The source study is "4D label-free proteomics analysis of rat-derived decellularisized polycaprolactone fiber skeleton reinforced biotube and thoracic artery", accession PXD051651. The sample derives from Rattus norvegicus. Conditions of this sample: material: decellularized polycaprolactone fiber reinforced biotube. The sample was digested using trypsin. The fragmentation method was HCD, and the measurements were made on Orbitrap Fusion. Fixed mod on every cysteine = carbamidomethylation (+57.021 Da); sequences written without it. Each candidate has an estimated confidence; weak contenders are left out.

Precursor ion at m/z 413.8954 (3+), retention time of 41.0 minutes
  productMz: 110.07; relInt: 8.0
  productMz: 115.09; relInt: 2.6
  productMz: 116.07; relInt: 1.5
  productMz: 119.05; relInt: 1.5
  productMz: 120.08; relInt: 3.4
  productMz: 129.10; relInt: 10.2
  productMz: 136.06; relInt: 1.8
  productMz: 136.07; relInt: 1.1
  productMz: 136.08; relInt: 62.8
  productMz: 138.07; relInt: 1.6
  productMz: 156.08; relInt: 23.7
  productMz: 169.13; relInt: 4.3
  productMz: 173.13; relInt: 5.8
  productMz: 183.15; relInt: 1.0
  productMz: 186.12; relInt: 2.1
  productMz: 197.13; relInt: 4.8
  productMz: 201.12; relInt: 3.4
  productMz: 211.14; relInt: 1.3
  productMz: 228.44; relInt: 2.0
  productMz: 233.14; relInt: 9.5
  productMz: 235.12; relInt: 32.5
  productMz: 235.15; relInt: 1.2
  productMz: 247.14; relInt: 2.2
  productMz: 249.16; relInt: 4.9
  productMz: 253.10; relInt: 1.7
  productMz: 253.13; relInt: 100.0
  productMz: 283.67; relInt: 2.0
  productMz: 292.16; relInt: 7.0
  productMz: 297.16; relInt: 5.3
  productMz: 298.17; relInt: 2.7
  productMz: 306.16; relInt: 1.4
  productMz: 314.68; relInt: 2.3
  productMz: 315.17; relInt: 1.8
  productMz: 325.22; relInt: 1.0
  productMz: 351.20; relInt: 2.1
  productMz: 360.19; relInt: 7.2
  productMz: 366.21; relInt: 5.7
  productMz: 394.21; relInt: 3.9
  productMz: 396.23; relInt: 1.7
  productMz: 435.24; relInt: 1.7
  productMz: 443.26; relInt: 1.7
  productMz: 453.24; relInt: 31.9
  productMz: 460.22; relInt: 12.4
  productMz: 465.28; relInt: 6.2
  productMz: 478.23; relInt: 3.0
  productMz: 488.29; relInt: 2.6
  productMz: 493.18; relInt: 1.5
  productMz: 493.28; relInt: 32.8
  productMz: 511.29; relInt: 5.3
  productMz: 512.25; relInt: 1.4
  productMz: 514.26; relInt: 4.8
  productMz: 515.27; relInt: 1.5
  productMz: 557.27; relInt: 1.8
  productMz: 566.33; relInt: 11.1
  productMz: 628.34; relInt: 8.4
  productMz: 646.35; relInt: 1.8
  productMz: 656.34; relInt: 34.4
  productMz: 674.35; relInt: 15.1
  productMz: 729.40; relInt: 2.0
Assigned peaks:
156.08 → y1
253.13 → y2
366.21 → y3
453.24 → y4
566.33 → y5
283.67 → y5^2+
729.40 → y6
315.17 → b3
511.29 → b5
674.35 → b6
138.07 → y1-H2O
235.12 → y2-H2O
435.24 → y4-H2O
297.16 → b3-H2O
394.21 → b4-H2O
493.28 → b5-H2O
247.14 → b5-H2O^2+
656.34 → b6-H2O
646.35 → a6
169.13 → internal-PV-CO
173.13 → internal-IS-CO
183.15 → internal-LP-CO
186.12 → internal-GK
197.13 → internal-PV
201.12 → internal-IS
211.14 → internal-LP
298.17 → internal-SLP
325.22 → internal-KPV
360.19 → internal-PVY
488.29 → internal-KPVY
110.07 → immonium H
136.08 → immonium Y
Peptide candidates: {"EGKPVYISLPH": "99%"}
Modified residues: none
Elemental formula: C58H90N14O16
Calculated monoisotopic mass: 1238.6659 Da
Mass error: -1.3 ppm